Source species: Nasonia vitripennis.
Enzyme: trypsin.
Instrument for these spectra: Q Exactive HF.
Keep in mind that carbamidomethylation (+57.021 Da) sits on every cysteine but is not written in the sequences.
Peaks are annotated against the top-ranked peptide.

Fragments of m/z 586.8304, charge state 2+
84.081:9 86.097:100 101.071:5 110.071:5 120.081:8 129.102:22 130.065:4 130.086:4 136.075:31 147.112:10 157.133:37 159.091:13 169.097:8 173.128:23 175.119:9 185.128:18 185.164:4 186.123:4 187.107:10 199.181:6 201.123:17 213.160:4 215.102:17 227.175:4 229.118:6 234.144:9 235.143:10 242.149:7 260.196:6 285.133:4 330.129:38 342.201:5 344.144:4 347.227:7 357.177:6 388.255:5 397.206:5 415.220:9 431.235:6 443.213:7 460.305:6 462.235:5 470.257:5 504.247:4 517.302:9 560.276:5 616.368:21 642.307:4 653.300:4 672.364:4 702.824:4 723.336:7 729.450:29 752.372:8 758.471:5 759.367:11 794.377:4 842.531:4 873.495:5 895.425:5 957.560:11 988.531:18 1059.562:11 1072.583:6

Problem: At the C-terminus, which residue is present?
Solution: Lysine, K.

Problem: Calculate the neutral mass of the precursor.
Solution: Subtract 1.00728 from the m/z and multiply the result by 2: 1171.646 Da.

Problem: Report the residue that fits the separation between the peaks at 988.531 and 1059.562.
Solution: Here the gap is 71.031, a match for alanine (A) with its residue mass of 71.037.

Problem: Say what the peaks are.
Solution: [(84.081, "K-NH3 immonium"), (86.097, "L/I immonium"), (129.102, "y1-H2O"), (130.086, "y1-NH3"), (147.112, "y1"), (157.133, "a2"), (185.128, "b2"), (234.144, "y2"), (347.227, "y3"), (460.305, "y4"), (758.471, "y7"), (873.495, "y8"), (988.531, "y9"), (1059.562, "y10")]

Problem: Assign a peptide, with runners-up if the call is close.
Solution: LADDANLLLSK (0.99)
Likely interfering peptide: VDDIIVEQIK (2+, m/z 586.33): b2 215.102, y2 260.196, b3 330.129, y3 388.255, b4 443.213, y5 616.368, y6 729.450, y7 842.531, y8 957.560, y9 1072.583